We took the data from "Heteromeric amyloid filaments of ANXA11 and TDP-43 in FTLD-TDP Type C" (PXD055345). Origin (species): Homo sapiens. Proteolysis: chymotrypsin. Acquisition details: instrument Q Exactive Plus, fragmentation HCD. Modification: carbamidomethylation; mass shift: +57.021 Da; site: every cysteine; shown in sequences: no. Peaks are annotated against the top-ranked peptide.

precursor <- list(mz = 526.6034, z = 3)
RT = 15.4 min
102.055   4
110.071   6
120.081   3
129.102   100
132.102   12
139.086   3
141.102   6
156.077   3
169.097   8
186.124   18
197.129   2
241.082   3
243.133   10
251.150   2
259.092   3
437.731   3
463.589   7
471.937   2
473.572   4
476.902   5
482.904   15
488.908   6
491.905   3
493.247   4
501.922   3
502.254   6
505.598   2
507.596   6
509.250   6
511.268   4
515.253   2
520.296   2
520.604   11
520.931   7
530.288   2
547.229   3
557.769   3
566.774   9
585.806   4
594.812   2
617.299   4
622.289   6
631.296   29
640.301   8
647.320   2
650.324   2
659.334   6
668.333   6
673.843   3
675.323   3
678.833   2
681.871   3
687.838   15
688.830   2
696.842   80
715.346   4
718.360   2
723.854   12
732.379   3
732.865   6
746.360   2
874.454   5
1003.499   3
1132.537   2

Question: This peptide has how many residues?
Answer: The peptide has 14 residues.

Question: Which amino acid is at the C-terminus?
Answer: L/I, leucine or isoleucine.

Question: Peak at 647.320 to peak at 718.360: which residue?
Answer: Here the gap is 71.040, a match for alanine (A) with its residue mass of 71.037.

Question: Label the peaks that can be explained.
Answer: y12++ at 696.842 | b2 at 186.124 | y12-H2O++ at 687.838 | y1 at 132.102 | b13++ at 723.854 | precursor-H2O+++ at 520.604 | y2-H2O at 243.133 | b2-NH3 at 169.097 | precursor-NH3+++ at 520.931 | b12++ at 659.334 | y13+++ at 507.596 | y11++ at 668.333 | b11-H2O++ at 585.806 | b13-NH3++ at 715.346 | E immonium at 102.055 | b11++ at 594.812 | y6 at 718.360 | y5 at 647.320 | b10++ at 530.288 | b12-H2O++ at 650.324

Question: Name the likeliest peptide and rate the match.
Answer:
- GKGSMRDKAKEEEL (0.99)